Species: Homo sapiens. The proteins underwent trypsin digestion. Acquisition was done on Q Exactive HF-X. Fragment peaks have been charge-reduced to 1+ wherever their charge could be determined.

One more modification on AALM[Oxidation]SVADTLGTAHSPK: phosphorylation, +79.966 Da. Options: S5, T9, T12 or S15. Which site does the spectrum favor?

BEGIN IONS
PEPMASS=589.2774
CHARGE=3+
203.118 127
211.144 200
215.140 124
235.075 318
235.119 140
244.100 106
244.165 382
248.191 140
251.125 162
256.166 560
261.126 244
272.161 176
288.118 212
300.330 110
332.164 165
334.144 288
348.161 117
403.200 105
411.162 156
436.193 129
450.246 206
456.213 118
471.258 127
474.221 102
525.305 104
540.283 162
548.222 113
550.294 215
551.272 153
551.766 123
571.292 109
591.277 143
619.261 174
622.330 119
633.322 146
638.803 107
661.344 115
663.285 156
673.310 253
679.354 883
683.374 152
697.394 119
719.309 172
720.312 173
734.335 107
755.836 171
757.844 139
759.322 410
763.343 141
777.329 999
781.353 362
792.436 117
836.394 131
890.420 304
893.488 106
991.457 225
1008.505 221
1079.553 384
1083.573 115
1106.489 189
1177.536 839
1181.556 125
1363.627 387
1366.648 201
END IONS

The modified residue is S15: AALM[Oxidation]SVADTLGTAHS[Phospho]PK. When tested against y3 at 411.162, y4 at 548.222 and y5 at 619.261, the placement at S15 holds and the placement at T12 does not. Evidence: y5 at 619.261, y7 at 777.329 and y8 at 890.420. Fits S15. Does not fit T9. The observation of y7 at 777.329, y8 at 890.420 and y11 at 1177.536 is consistent with S15 and inconsistent with S5.

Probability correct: 99%
What each peak is: 215.14 = TL internal | 235.08 = M[Oxidation]S internal | 244.17 = y2 | 256.17 = b3 | 261.13 = LM[Oxidation] internal | 272.16 = TLG internal | 288.12 = ADT internal | 332.16 = ALM[Oxidation] internal | 334.14 = M[Oxidation]SV internal | 348.16 = LM[Oxidation]S internal | 403.20 = b4 | 411.16 = y3 | 450.25 = y4-98 | 525.31 = b6-64 | 540.28 = y11-98^2 | 548.22 = y4 | 571.29 = b6-18 | 619.26 = y5 | 622.33 = y6-98 | 633.32 = y13-98^2 | 638.80 = y12^2 | 673.31 = y13-18^2 | 679.35 = y7-98 | 720.31 = y6 | 755.84 = y14^2 | 759.32 = y7-18 | 777.33 = y7 | 792.44 = y8-98 | 890.42 = y8 | 893.49 = y9-98 | 991.46 = y9 | 1008.51 = y10-98 | 1079.55 = y11-98 | 1083.57 = b12-64 | 1106.49 = y10 | 1177.54 = y11 | 1363.63 = y13